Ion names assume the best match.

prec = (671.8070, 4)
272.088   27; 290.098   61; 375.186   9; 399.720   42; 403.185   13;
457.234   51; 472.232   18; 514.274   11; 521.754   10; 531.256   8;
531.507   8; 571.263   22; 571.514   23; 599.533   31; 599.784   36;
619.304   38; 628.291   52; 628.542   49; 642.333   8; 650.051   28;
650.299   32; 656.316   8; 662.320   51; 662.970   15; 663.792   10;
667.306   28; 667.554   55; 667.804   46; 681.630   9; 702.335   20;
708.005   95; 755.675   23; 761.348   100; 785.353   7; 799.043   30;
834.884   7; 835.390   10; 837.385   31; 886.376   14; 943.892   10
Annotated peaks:
mz,ion
514.274,y4
642.333,y5
399.720,y6^2
457.234,y7^2
521.754,y8^2
472.232,y11^3
619.304,y16^3
662.320,y17^3
708.005,y18^3
761.348,y19^3
799.043,y20^3
599.533,y20^4
628.291,y21^4
650.051,y22^4
290.098,b3
403.185,b4
886.376,b16^2
943.892,b17^2
681.630,b18^3
785.353,y13-17^2
834.884,y14-17^2
272.088,b3-18
375.186,a4
667.306,precursor-18^4
667.554,precursor-17^4
599.784,y20^4+i
628.542,y21^4+i
650.299,y22^4+i
667.804,precursor-17^4+i
835.390,y14-17^2+i
Putative peptide: SSDLC(cam)HEGIVGDRSEEN(deam)RQPQNR
How sure: fairly high, 95%
Molecular formula: C105H170N38O43S | Mass error: -0.6 ppm | Cleavages seen: 13 of 22 | Protein match: FERM domain-containing protein (NEMVEDRAFT_v1g247943, A7SXF9) | Location: 500-522 | Protein's organism: Nematostella vectensis | Order taken from the database: G8-D12, R13-E15, P20-R23

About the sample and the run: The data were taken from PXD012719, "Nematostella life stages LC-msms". Organism: Nematostella vectensis. Protein cleavage by trypsin. Peptides were fragmented with HCD and the spectra were recorded on Q Exactive.